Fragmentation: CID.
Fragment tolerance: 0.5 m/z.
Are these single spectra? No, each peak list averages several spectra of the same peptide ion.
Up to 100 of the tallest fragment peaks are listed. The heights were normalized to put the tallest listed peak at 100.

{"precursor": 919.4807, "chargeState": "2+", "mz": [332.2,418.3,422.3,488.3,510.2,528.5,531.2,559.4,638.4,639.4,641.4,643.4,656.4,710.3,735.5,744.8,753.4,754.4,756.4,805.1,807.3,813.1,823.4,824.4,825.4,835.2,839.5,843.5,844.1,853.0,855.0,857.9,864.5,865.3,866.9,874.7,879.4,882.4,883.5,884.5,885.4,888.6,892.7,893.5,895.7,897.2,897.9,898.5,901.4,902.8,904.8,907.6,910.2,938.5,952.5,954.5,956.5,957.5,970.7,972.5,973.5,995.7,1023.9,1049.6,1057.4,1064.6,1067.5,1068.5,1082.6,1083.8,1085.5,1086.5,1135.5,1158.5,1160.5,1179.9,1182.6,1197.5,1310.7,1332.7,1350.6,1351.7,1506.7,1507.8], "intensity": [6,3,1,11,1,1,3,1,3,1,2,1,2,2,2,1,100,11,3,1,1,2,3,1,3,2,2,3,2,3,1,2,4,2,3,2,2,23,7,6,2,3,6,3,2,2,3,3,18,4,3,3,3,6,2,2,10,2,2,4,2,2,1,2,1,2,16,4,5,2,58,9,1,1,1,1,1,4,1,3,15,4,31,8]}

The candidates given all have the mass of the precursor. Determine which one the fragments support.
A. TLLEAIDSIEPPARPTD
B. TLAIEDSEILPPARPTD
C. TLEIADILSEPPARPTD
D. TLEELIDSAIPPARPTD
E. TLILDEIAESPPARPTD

A = TLLEAIDSIEPPARPTD.

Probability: 99%
Fragment annotation: y3 332.2, y4 488.3, y7 753.4, y8 882.4, y10 1082.6, y11 1197.5, b6 641.4, b7 756.4, b8 843.5, b9 956.5, b10 1085.5, b13 1350.6, b14 1506.7, y6-H2O 638.4, y7-H2O 735.5, y8-H2O 864.5, y10-H2O 1064.6, b8-H2O 825.4, b9-H2O 938.5, b10-H2O 1067.5, b13-H2O 1332.7, y6-H2O isotope 639.4, y7 isotope 754.4, y8 isotope 883.5, b9 isotope 957.5, b10-H2O isotope 1068.5, b10 isotope 1086.5, b13 isotope 1351.7, b14 isotope 1507.8